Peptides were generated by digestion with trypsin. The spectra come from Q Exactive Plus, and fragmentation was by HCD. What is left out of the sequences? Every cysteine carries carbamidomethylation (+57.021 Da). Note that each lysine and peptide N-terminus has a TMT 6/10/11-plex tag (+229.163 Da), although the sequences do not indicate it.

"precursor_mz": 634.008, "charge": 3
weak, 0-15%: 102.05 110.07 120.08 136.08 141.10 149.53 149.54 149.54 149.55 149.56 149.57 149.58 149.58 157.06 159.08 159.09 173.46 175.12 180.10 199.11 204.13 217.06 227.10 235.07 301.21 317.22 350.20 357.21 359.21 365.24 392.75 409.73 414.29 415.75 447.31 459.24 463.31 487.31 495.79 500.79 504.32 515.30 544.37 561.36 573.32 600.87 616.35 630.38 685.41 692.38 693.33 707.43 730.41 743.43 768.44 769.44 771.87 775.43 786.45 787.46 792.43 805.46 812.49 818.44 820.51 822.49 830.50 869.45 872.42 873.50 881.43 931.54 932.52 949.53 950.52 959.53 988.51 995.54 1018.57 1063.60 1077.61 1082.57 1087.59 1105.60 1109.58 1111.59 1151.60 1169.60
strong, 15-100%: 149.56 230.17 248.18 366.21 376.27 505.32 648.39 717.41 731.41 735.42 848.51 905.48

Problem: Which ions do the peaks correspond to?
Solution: y1 (376.27) | y2 (505.32) | y4 (731.41) | y4^2+ (366.21) | y5 (818.44) | y5^2+ (409.73) | y6 (905.48) | b1 (301.21) | b2 (414.29) | b3 (561.36) | b4 (648.39) | b5 (735.42) | b6 (848.51) | b7 (995.54) | b8 (1082.57) | b9 (1169.60) | y2-H2O (487.31) | y3-H2O (616.35) | y4-H2O^2+ (357.21) | y7-CH4SO (988.51) | b4-H2O (630.38) | b5-H2O (717.41) | b6-H2O (830.50) | b7-CH4SO (931.54) | b9-CH4SO (1105.60) | b9-H2O (1151.60) | a5 (707.43) | a6 (820.51) | internal-PE-CO (199.11) | internal-M[+15.9949]S-H2O (217.06) | internal-PE (227.10) | internal-M[+15.9949]S (235.07) | imm(E) (102.05) | imm(F) (120.08) | whole tag (230.17)

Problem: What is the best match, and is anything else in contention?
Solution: AIFSSLM[+15.9949]SSPEEK, 0.99

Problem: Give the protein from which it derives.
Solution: Mannose-6-phosphate isomerase (CTHT_0040500, G0SA00, Chaetomium thermophilum), residues 200 to 212.

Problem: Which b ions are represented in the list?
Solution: b1, b2, b3, b4, b5, b6, b7, b8 and b9.

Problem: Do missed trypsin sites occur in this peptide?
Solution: No site was missed.

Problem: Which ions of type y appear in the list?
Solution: y1, y2, y4, y5 and y6.